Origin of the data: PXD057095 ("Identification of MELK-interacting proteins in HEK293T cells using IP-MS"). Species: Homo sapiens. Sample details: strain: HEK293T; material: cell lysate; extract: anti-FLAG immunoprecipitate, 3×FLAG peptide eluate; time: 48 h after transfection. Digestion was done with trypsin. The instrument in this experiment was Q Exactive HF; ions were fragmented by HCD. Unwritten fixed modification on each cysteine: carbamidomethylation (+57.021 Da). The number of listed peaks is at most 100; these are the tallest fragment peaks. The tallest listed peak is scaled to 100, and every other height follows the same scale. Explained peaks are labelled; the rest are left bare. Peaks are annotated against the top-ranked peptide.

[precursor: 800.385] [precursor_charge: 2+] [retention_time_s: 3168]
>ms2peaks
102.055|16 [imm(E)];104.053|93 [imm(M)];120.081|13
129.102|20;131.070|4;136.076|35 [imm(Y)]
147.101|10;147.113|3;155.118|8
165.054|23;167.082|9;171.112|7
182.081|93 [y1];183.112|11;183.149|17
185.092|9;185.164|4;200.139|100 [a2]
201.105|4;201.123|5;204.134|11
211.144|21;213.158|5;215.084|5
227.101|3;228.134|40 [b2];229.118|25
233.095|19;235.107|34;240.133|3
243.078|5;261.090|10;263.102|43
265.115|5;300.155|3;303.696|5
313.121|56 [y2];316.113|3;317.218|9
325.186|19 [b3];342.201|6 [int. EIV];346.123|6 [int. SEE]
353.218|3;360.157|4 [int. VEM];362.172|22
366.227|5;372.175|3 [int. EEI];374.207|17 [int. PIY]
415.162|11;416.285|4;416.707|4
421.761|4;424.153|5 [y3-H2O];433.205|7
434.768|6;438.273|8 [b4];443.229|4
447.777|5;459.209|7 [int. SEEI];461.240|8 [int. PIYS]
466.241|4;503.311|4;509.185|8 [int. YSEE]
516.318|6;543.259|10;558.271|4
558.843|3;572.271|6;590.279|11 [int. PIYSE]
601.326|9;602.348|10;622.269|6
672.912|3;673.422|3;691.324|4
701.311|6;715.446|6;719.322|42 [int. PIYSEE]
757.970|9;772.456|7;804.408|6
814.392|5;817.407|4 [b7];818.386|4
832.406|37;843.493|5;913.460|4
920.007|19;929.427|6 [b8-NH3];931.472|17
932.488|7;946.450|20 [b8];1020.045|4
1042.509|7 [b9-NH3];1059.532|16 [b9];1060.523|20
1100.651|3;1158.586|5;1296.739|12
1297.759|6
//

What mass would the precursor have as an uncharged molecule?
Take the m/z, subtract 1.00728, multiply what remains by 2, and you get 1598.755 Da.

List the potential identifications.
NLPIYSEEIVEMY
Confidence: 0.99
Other contenders: none

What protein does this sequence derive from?
Myosin-9 (MYH9, P35579), residues 126 to 138.

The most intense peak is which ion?
m/z 200.139, ion a2, the first 2 residues (NL), charge 1+, minus CO.